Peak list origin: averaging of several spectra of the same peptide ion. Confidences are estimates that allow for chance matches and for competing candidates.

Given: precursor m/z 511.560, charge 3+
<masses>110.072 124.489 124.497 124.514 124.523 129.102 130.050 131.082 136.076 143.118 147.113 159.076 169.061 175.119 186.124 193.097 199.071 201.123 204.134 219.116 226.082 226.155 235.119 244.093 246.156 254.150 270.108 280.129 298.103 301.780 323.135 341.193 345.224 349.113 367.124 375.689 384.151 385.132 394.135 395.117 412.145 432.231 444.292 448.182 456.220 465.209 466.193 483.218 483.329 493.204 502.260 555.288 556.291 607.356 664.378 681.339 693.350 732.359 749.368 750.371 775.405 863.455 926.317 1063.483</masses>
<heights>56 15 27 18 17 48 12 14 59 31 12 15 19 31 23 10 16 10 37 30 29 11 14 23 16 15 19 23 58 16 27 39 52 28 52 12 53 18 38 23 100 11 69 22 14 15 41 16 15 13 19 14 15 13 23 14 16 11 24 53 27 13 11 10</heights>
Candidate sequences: {"C[+57.0215]GHGNNGGDGYVVAR": "firm, 99%"}
Chemical formula: C61H93N23O22S
Calculated monoisotopic mass: 1531.6586 Da
Bond coverage: 6 of 14
Fragment assignments: y1 175.119; y2 246.156; y3 345.224; y4 444.292; y5 607.356; y6 664.378; b10 926.317; imm(H) 110.072; imm(Y) 136.076

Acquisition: The sample analysed here came from Escherichia coli. Fragmentation mode: HCD.